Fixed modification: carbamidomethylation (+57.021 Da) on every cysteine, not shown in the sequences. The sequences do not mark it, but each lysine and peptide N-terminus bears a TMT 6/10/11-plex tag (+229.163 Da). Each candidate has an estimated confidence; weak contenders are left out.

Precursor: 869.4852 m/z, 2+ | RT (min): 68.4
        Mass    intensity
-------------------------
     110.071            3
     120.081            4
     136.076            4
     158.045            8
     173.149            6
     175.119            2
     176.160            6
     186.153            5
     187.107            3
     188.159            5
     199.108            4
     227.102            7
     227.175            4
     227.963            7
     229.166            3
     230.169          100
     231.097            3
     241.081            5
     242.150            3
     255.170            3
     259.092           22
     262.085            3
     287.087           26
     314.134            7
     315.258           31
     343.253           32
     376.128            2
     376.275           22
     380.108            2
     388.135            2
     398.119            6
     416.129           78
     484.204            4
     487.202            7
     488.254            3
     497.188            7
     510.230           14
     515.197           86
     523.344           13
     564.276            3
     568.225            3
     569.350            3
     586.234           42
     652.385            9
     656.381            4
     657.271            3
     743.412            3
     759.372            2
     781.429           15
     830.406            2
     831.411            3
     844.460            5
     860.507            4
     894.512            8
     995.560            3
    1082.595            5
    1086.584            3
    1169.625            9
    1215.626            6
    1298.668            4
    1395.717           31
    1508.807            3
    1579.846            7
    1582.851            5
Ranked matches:
1. LPESSTIEEFK (prob. 99%)
Formula: C73[13C]8H130N14[15N]2O25
Monoisotopic mass: 1736.9602 Da
Error: -2.5 ppm
Intensity explained: 43%
Backbone bonds with an ion: 10 of 10
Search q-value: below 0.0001
Neutral mass: 1736.956 Da
Order not shown by the fragments: none
Marked peaks: 230.169 -> cleaved tag; 343.253 -> b1; 315.258 -> a1; 1395.717 -> y10; 376.275 -> y1; 781.429 -> y4; 523.344 -> y2; 1169.625 -> y8; 652.385 -> y3; 894.512 -> y5; 314.134 -> internal PES; 1215.626 -> b9; 844.460 -> b6; 1082.595 -> y7; 120.081 -> immonium F; 1298.668 -> y9; 656.381 -> b4; 1086.584 -> b8; 743.412 -> b5; 995.560 -> y6; 569.350 -> b3

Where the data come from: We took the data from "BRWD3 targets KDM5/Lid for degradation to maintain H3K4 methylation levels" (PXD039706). Sampled organism(s): Drosophila melanogaster. Experimental condition: material: embryos; time: 18-24 h after egg laying; extract: anti-HA immunoprecipitation; mixed conditions: BRWD3-HA IP and Oregon-R control IP, 3 replicates each. The digesting enzyme was trypsin. The peptide ions were fragmented by HCD; the mass spectrometer was Orbitrap Fusion.